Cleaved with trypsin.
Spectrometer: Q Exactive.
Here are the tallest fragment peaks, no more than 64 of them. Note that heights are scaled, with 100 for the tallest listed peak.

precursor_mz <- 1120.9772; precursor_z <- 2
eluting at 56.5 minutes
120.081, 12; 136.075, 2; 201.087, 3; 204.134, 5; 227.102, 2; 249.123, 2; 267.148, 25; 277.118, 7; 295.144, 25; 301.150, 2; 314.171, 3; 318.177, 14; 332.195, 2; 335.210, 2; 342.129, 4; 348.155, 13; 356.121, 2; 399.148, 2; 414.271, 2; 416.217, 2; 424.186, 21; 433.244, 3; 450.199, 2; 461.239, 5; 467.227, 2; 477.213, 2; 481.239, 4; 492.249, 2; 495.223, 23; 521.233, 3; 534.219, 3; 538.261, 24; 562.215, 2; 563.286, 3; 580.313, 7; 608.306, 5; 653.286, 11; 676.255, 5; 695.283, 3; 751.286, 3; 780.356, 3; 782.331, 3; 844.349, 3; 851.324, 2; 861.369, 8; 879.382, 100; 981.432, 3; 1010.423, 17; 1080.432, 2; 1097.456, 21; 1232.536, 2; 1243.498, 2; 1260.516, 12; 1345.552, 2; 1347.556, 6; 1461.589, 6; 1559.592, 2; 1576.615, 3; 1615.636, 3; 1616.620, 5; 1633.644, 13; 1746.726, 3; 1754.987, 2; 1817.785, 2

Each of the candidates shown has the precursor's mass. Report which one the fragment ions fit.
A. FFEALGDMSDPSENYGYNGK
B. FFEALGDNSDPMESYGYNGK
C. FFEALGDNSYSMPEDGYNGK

The answer is C.

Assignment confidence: very strong
Ion assignments: 120.081 Imm-F; 136.075 Imm-Y; 201.087 int(EA); 204.134 y2; 227.102 int(PE); 249.123 int(FE-CO); 267.148 a2; 277.118 int(FE); 295.144 b2; 301.150 y3-NH3; 314.171 int(EAL); 318.177 y3; 342.129 int(PED); 348.155 int(FEA); 399.148 int(PEDG); 424.186 b3; 461.239 int(FEAL); 467.227 a4; 477.213 b4-H2O; 481.239 y4; 495.223 b4; 521.233 y5-NH3; 538.261 y5; 562.215 int(PEDGY); 580.313 a5; 608.306 b5; 653.286 y6; 676.255 int(PEDGYN); 780.356 b7; 782.331 y7; 861.369 y8-H2O; 879.382 y8; 981.432 b9; 1010.423 y9; 1080.432 y10-NH3; 1097.456 y10; 1243.498 y11-NH3; 1260.516 y11; 1347.556 y12; 1461.589 y13; 1559.592 y14-NH3; 1576.615 y14; 1615.636 y15-H2O; 1616.620 y15-NH3; 1633.644 y15; 1746.726 y16